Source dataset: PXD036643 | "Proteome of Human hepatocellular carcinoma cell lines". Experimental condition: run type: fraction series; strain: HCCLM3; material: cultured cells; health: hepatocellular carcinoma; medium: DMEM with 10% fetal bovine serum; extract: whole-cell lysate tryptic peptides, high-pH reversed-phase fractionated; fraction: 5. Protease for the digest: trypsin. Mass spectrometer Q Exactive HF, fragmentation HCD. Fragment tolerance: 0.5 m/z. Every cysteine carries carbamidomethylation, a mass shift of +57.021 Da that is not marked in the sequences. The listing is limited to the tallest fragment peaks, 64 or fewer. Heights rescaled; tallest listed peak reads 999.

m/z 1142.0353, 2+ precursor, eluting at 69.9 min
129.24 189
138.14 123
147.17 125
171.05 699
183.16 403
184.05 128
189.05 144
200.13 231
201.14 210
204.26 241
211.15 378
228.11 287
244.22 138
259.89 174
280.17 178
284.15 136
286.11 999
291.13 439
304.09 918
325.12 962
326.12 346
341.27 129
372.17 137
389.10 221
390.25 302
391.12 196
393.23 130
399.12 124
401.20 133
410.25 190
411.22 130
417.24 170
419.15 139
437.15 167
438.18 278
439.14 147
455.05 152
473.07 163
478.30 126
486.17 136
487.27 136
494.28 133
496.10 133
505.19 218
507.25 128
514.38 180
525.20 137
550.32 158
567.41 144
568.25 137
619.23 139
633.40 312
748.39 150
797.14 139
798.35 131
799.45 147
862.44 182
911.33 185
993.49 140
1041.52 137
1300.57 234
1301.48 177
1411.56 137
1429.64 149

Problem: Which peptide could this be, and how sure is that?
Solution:
1. STDLPLNIECFMNDKDVSGK (99%)

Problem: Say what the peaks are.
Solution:
- 147.17: y1
- 171.05: b2-H2O
- 189.05: b2
- 204.26: y2
- 286.11: b3-H2O
- 291.13: y3
- 304.09: b3
- 390.25: y4
- 399.12: b4-H2O
- 417.24: b4
- 486.17: a5
- 505.19: y5
- 514.38: b5
- 633.40: y6
- 748.39: y7
- 862.44: y8
- 993.49: y9
- 1300.57: y11
- 1301.48: y11 13C
- 1411.56: y12-H2O
- 1429.64: y12

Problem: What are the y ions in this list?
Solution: y1, y2, y3, y4, y5, y6, y7, y8, y9, y11 and y12.

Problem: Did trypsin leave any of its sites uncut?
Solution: The number of missed sites is 1: after K15.

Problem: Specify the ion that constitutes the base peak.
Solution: m/z 286.11 is b3-H2O: the first 3 residues (STD), charge 1+ after loss of water.